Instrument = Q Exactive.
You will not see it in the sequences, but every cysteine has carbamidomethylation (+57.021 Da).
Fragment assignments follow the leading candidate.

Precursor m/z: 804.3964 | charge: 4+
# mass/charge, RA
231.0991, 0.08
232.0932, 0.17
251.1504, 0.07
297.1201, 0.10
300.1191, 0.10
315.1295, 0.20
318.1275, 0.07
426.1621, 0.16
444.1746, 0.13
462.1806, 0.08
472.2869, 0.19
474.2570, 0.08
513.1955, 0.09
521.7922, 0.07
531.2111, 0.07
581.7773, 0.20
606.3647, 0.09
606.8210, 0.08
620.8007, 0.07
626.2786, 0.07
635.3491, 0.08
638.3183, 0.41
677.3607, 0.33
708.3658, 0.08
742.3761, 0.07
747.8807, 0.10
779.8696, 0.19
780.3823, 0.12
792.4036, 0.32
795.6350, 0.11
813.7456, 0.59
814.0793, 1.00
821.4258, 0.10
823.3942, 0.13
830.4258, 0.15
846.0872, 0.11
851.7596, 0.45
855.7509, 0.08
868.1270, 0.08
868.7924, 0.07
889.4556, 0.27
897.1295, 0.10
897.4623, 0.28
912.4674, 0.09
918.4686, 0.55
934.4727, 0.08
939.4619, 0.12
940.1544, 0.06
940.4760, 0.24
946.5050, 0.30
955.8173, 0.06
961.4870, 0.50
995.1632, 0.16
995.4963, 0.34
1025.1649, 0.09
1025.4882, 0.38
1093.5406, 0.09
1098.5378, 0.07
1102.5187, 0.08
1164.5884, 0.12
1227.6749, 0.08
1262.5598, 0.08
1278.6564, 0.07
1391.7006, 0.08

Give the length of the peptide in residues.
Peptide length = 29 residues.

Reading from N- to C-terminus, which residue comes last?
R (arginine).

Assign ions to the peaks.
y(4) = 472.2869, y(5) +Y = 635.3491, y(6) +W = 821.4258, y(8) +GM[Oxidation] = 1025.4882, y(9)++ +H = 581.7773, y(10)++ +L = 638.3183, y(14)++ = 823.3942, y(19)++ = 1093.5406, y(21)+++ +PR = 813.7456, y(22)+++ +N = 851.7596, y(23)+++ +L = 889.4556, y(24)+++ +S = 918.4686, y(25)+++ +E = 961.4870, y(26)+++ +T = 995.1632, b(3) +SGS = 232.0932, b(5) +TE = 462.1806, y(9)-CH4SO = 1098.5378, b(4)-H2O = 315.1295, b(5)-H2O = 444.1746, internal-TE = 231.0991, internal-LH = 251.1504, internal-STE-H2O = 300.1191, internal-STE = 318.1275, y(21)+++ isotope = 814.0793, y(26)+++ isotope = 995.4963

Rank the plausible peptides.
- SGSTESLNPRPQTTISPADLHGM[Oxidation]WYPTVR - firm, 99%

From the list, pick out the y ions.
y4, y5, y6, y8, y9, y10, y14, y19, y21, y22, y23, y24, y25 and y26.

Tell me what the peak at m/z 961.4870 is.
For m/z 961.4870, the assignment is y(25)+++: the last 25 residues (ESLNPRPQTTISPADLHGMWYPTVR), charge 3+.

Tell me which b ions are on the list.
b3 and b5.